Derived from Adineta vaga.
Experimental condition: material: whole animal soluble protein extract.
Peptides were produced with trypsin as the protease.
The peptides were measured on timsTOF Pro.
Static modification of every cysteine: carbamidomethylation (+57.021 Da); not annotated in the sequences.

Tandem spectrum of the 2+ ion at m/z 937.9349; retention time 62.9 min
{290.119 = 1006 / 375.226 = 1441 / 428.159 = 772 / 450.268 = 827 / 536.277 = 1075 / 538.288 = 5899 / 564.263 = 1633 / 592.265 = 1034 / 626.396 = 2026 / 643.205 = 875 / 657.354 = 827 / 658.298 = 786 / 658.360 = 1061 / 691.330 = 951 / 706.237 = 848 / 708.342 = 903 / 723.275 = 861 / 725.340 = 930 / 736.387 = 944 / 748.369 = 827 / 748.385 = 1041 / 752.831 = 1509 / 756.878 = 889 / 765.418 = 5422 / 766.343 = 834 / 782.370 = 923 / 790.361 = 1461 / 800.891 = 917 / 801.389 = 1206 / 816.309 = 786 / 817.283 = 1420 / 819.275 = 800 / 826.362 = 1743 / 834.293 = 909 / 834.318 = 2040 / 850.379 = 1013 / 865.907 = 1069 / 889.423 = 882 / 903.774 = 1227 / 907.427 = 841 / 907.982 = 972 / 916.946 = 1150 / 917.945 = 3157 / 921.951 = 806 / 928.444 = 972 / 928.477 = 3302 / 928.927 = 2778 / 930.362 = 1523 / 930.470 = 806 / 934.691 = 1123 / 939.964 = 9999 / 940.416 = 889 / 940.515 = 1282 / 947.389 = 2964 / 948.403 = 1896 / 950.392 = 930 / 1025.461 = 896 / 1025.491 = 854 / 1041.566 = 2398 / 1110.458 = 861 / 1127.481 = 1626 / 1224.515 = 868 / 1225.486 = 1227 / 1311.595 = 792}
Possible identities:
- (-17.03)-QLAMHALNYTENEAMR - 90%
Modifications: cyclisation to pyroglutamate on the N-terminus | Error: +5.4 ppm | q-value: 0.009 | Observed mass: 1873.855 Da | Stretches of unproven order: Q1-A3, M4-H5, A6-L7, N8-Y9, T10-R16
Fragment matches: 850.379 y7, 1127.481 y9, 1311.595 y11, 790.361 y13++, 564.263 b5, 748.385 b7, 1025.491 b9, 1110.458 y9-NH3, 928.927 prec-H2O++